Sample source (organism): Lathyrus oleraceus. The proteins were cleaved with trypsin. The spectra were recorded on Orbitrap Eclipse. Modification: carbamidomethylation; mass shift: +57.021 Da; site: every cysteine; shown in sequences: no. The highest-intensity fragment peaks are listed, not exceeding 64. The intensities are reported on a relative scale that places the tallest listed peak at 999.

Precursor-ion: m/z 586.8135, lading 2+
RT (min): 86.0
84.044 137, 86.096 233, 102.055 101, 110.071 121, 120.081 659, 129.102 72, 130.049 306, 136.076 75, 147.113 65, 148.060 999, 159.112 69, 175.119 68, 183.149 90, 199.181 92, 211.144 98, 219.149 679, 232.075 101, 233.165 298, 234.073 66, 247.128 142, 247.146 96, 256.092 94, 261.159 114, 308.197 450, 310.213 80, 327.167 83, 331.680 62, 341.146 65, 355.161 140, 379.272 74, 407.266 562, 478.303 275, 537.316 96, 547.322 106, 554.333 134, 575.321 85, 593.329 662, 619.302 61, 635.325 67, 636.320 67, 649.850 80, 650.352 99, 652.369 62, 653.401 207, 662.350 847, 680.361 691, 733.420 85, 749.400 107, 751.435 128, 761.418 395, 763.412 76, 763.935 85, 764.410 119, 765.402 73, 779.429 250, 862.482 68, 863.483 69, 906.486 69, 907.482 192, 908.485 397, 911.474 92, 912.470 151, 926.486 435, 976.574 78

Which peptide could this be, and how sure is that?
FVPPIVADSVE
Certainty: confident, 99%
Other candidates: nothing close

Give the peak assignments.
imm. E-H2O 84.044
imm. L/I 86.096
imm. E 102.055
imm. F 120.081
y1-H2O+ 130.049
y1+ 148.060
a2+ 219.149
y2+ 247.128
b2+ 247.146
internal PPI 308.197
internal PIV 310.213
internal VPPI 407.266
internal PPIVA 478.303
b5+ 554.333
internal PPIVAD 593.329
y6+ 619.302
b6+ 653.401
b9-H2O+ 908.485
b9+ 926.486

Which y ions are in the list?
y1, y2 and y6.

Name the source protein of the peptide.
Glutamyl-tRNA(Gln) amidotransferase subunit A, chloroplastic/mitochondrial (GATA, A0A9D4WUS3, Pisum sativum), residues 536 to 546 (other genes whose proteins hold it: 1).